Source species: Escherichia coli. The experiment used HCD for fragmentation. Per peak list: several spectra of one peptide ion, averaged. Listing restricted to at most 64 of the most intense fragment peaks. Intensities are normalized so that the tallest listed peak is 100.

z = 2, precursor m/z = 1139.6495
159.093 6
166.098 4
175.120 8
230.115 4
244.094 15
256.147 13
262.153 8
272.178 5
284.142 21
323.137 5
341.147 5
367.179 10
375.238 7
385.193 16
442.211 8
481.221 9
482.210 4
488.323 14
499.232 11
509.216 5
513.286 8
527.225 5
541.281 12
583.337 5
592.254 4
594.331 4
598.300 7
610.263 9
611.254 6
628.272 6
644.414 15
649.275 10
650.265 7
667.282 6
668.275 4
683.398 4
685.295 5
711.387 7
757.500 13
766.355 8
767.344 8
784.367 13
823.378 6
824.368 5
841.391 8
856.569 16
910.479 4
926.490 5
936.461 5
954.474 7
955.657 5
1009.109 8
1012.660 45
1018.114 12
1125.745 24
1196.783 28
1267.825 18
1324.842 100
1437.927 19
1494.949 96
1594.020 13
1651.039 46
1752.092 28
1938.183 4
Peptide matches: {"ENPWTGVGIGAAIGVVLGVLLSR": 0.99}
Modified residues: none; Theoretical neutral mass: 2277.2845 Da; Matched intensity: 90%; Bonds covered: 19 of 22; Source protein: Uncharacterized protein YqjD (yqjD, P64581); Location: 78-100; Order not fixed by the main ion series: E1-N2, G14-V15, G18-V19
Peak identities:
imm(W) 159.093
y(1) 175.120
b(2) 244.094
int(PW-CO) 256.147
y(2) 262.153
int(PW) 284.142
b(3)-H2O 323.137
b(3) 341.147
int(PWT-H2O) 367.179
y(3) 375.238
int(PWT) 385.193
int(PWTG) 442.211
y(4) 488.323
a(4) 499.232
b(4)-H2O 509.216
b(4) 527.225
int(PWTGV) 541.281
int(PWTGVG) 598.300
b(5)-H2O 610.263
b(5)-NH3 611.254
b(5) 628.272
y(6) 644.414
b(6)-H2O 667.282
b(6)-NH3 668.275
b(6) 685.295
y(7) 757.500
b(7)-H2O 766.355
b(7)-NH3 767.344
b(7) 784.367
b(8)-H2O 823.378
b(8)-NH3 824.368
b(8) 841.391
y(8) 856.569
a(9) 926.490
b(9)-H2O 936.461
b(9) 954.474
y(21)-H2O 2+ 1009.109
y(10) 1012.660
y(21) 2+ 1018.114
y(11) 1125.745
y(12) 1196.783
y(13) 1267.825
y(14) 1324.842
y(15) 1437.927
y(16) 1494.949
y(17) 1594.020
y(18) 1651.039
y(19) 1752.092
y(20) 1938.183